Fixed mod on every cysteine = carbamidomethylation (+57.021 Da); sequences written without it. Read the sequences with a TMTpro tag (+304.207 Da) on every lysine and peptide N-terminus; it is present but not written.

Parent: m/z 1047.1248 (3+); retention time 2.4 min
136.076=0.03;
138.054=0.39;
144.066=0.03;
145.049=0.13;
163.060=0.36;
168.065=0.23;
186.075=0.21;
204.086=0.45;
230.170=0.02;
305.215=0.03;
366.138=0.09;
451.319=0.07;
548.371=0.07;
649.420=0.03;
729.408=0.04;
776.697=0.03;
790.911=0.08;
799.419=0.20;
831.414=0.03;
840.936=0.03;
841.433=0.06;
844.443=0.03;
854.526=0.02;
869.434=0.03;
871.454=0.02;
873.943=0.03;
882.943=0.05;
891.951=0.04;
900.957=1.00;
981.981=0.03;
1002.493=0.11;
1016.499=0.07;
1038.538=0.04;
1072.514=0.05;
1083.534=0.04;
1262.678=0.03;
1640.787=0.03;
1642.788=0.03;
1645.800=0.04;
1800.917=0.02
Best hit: N(HexNAc2Hex7)YTADYDK with an M+1 precursor, very likely, 90%
Modified residues: an N-glycan of composition HexNAc2Hex7 on N1; Chemical formula: C117[13C]14H206N14[15N]4O68; Calculated mass: 3137.3566 Da; Backbone bonds with an ion: 3 of 7; Neutral mass: 3138.353 Da (M+1 peak); Order taken from the database: N1-A4, Y6-D7
Identified fragments:
y1: 451.319
y3: 729.408
y4: 844.443
b5: 869.434
a5: 841.433
ox HexNAc fragment: 138.054
ox HexNAc fragment: 144.066
ox HexNAc-2H2O: 168.065
ox HexNAc-H2O: 186.075
ox HexNAc: 204.086
ox HexHexNAc: 366.138
Y4(3+): 776.697
Y0(2+): 799.419
Y1(2+): 900.957
Y2(2+): 1002.493
Y3(2+): 1083.534
Y1: 1800.917
Y immonium: 136.076
intact tag: 305.215

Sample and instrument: Species sampled: Homo sapiens. Experimental condition: run type: fraction series; material: spinal cord tissue; extract: high-pH reversed-phase peptide fraction; fraction: 56. Cleaved with trypsin. Spectra were acquired by HCD fragmentation; the instrument was Orbitrap Astral.